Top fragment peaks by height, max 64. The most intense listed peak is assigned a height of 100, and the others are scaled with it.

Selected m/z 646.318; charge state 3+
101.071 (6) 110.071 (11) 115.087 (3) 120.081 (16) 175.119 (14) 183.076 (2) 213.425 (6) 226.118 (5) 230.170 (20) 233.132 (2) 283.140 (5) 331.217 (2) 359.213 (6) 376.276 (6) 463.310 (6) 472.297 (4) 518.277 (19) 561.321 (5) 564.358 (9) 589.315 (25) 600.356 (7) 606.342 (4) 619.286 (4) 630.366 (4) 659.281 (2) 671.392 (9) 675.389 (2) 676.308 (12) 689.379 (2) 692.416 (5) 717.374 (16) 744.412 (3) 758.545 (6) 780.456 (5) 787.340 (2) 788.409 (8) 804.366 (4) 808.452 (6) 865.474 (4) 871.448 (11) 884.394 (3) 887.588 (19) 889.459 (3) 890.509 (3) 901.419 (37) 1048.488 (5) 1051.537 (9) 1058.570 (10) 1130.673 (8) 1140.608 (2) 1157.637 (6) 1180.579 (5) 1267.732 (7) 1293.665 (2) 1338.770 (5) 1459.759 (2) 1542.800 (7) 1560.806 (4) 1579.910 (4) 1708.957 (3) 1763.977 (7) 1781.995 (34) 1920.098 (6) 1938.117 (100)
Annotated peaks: 175.12: y1 +R | 619.29: y5 | 676.31: y6 +G | 804.37: y7 +Q | 901.42: y8 +P | 1048.49: y9 +F | 518.28: b4 | 589.32: b5 +A | 717.37: b6 +Q | 788.41: b7 +A | 889.46: b8 +T | 659.28: y6-NH3 | 787.34: y7-NH3 | 884.39: y8-NH3 | 871.45: b8-H2O | 561.32: a5 | 689.38: a6 | 283.14: PQG internal | 101.07: imm. Q | 120.08: imm. F | 230.17: whole tag
Sequence: [+229.1629]-GSSGAQATFPQGPSMER
ID confidence: 99%
Other contenders: none
Calculated mass: 1935.9312 Da
Share of listed intensity explained: 38%
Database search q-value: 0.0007
Protein: Kunitz-type protease inhibitor 1 (SPINT1, O43278)
Observed mass: 1935.932 Da
Stretches of unproven order: G1-G4, P13-E16

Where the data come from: The sample was obtained from Homo sapiens. The peptides result from digestion with trypsin. For these measurements the instrument was Q Exactive HF-X. These are deconvoluted peaks, so an ion of higher charge, the precursor included, can appear at its 1+ m/z.